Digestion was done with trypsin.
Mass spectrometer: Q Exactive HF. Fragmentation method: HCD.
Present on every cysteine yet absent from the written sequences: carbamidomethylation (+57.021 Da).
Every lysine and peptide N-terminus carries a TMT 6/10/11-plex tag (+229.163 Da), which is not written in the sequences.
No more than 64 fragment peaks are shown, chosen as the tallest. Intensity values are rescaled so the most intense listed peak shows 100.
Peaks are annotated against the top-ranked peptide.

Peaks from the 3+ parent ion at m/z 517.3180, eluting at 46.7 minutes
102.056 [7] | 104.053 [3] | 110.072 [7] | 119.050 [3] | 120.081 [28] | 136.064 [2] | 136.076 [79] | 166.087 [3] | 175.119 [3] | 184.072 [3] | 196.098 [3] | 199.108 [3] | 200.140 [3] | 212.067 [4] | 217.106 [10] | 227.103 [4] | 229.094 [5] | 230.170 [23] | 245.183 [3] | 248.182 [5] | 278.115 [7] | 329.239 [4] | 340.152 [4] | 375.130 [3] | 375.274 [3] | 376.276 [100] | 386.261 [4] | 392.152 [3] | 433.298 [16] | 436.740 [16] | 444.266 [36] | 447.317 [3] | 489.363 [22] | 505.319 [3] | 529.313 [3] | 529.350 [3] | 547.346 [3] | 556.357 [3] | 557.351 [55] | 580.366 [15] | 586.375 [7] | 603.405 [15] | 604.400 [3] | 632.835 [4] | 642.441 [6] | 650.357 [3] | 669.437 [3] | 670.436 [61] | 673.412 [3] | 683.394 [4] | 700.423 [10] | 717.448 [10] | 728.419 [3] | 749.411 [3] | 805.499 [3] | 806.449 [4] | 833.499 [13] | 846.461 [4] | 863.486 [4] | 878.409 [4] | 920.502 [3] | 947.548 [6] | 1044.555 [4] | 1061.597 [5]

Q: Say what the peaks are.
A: 376.276 (y1+); 136.076 (immonium Y); 670.436 (b4+); 557.351 (b3+); 444.266 (b2+); 230.170 (whole tag); 489.363 (y2+); 603.405 (y3+); 833.499 (b5+); 700.423 (y4-NH3+); 717.448 (y4+); 278.115 (YN internal); 586.375 (y3-NH3+); 947.548 (b6+); 642.441 (a4+); 1061.597 (b7+); 229.094 (NN internal); 329.239 (b1+); 863.486 (y5-NH3+); 1044.555 (b7-NH3+); 529.350 (a3+); 805.499 (a5+); 245.183 (y2++)

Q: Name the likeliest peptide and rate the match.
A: VDILYNNIK - 0.99

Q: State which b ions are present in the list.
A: b1, b2, b3, b4, b5, b6 and b7.

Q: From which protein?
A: FACT complex subunit (Supt16h, D4A4J0), residues 697 to 705.

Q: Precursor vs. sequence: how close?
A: Compared with the calculated m/z (517.3167), the error amounts to +2.6 ppm.

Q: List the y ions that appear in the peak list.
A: y1, y2, y3 and y4.